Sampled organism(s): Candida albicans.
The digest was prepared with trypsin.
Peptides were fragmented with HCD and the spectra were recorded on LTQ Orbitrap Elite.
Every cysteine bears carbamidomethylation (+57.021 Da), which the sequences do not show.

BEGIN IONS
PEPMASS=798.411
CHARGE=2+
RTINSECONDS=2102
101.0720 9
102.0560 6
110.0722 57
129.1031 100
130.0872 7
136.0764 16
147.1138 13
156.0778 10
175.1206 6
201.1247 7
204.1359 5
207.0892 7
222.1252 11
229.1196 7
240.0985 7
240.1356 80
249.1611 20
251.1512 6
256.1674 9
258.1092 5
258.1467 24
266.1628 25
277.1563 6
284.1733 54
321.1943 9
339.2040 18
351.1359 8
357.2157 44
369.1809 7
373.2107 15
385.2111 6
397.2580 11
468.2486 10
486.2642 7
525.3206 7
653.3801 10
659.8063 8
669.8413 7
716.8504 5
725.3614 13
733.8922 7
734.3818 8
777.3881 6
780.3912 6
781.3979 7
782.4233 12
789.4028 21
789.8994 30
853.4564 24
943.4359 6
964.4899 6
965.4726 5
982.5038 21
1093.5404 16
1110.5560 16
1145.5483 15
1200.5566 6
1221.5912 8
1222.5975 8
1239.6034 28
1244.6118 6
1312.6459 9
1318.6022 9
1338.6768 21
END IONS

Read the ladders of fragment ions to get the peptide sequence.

The precursor's neutral mass is 1594.807 Da, given m/z 798.411 and charge 2+.

y series, read from the C-terminus, starting from water plus a proton (19.018):
y1 147.1138: +128.0960 = K
y2 284.1733: +137.0595 = H
y3 397.2580: +113.0847 = L/I
y4 525.3206: +128.0626 = Q
y5 653.3801: +128.0595 = Q
y6 782.4233: +129.0432 = E
y7 853.4564: +71.0331 = A
y8 982.5038: +129.0474 = E
y9 1110.5560: +128.0522 = Q
y10 1239.6034: +129.0474 = E
y11 1338.6768: +99.0734 = V
Spacing between the final y ion and MH+: 257.14 = a gap, perhaps E + K, or R + T

b ladder as read from the N-terminus, with a proton (1.007) as the base:
b2 258.1467: +257.1394 = a gap, perhaps E + K, or R + T
b3 357.2157: +99.0690 = V
b4 486.2642: +129.0485 = E
b? 943.4359: +457.1717 = a gap (residues unknown)
b? 1312.6459: +369.2100 = a gap (residues unknown)
Step from the last b ion to MH+ less water: 265.16 = a gap, perhaps H + K

Partial sequence: (257.1394 Da)VEQEAEQQLHK. Each L may be isoleucine.

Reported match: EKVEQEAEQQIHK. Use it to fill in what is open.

257.1394 = EK (calculated 257.138)
Whole peptide: calculated 1594.795 Da, measured 1594.807.

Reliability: 99%
Marked peaks: 147.1138 [y1]; 284.1733 [y2]; 397.2580 [y3]; 525.3206 [y4]; 653.3801 [y5]; 782.4233 [y6]; 853.4564 [y7]; 982.5038 [y8]; 1110.5560 [y9]; 1239.6034 [y10]; 1338.6768 [y11]; 669.8413 [y11²⁺]; 733.8922 [y12²⁺]; 258.1467 [b2]; 357.2157 [b3]; 486.2642 [b4]; 943.4359 [b8]; 1312.6459 [b11]; 725.3614 [b12²⁺]; 129.1031 [y1-H2O]; 130.0872 [y1-NH3]; 266.1628 [y2-H2O]; 964.4899 [y8-H2O]; 965.4726 [y8-NH3]; 1093.5404 [y9-NH3]; 1221.5912 [y10-H2O]; 240.1356 [b2-H2O]; 339.2040 [b3-H2O]; 468.2486 [b4-H2O]; 716.8504 [b12-NH3²⁺]; 102.0560 [a1]; 789.4028 [precursor-H2O²⁺]; 789.8994 [precursor-NH3²⁺]; 201.1247 [internal VE-CO]; 229.1196 [internal VE]; 240.0985 [internal EQ-H2O]; 251.1512 [internal IH]; 258.1092 [internal EQ]; 101.0720 [immonium Q]; 110.0722 [immonium H]; 1222.5975 [y10-H2O iso1]